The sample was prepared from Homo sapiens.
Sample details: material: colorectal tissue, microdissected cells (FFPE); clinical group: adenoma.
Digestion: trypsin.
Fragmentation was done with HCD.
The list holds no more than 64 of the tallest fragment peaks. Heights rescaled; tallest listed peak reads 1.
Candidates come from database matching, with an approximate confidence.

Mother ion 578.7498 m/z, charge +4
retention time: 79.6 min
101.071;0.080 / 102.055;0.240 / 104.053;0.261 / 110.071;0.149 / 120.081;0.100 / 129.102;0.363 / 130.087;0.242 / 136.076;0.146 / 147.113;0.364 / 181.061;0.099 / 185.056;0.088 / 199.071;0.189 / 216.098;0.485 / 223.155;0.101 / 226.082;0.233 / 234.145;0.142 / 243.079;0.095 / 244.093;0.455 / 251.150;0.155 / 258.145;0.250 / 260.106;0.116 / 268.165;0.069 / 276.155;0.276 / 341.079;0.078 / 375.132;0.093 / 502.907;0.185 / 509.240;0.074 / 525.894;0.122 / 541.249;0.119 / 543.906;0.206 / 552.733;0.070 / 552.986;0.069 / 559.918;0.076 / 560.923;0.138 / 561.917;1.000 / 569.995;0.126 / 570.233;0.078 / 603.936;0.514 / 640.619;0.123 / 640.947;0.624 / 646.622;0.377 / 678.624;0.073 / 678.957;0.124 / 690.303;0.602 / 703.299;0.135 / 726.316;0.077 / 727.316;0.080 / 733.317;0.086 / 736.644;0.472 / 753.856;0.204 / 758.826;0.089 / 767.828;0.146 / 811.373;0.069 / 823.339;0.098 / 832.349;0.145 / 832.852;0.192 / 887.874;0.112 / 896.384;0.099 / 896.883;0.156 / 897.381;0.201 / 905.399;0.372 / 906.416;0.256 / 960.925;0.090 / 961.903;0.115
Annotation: 147.113 = y1+, 276.155 = y2+, 753.856 = y12++, 502.907 = y12+++, 811.373 = y13++, 541.249 = y13+++, 905.399 = y15++, 603.936 = y15+++, 646.622 = y16+++, 690.303 = y17+++, 733.317 = y18+++, 244.093 = b2+, 375.132 = b3+, 896.883 = b15++, 129.102 = y1-H2O+, 130.087 = y1-NH3+, 258.145 = y2-H2O+, 960.925 = y16-NH3++, 226.082 = b2-H2O+, 887.874 = b15-H2O++, 216.098 = a2+, 260.106 = internal-MQ, 101.071 = Q immonium, 102.055 = E immonium, 104.053 = M immonium, 897.381 = b15++ 13C
Proposed sequence: NEMQGMDSELRRSEEDEEK
Certainty: 99%
Mods: none
Formula: C89H146N28O40S2
Calculated monoisotopic mass: 2310.9693 Da
Precursor error: +0.4 ppm
Explained intensity: 51%
Cleavages seen: 9 of 18
Precursor neutral mass: 2310.970 Da
Residues whose order the peaks leave open: G5-M6, S8-E15, D16-E17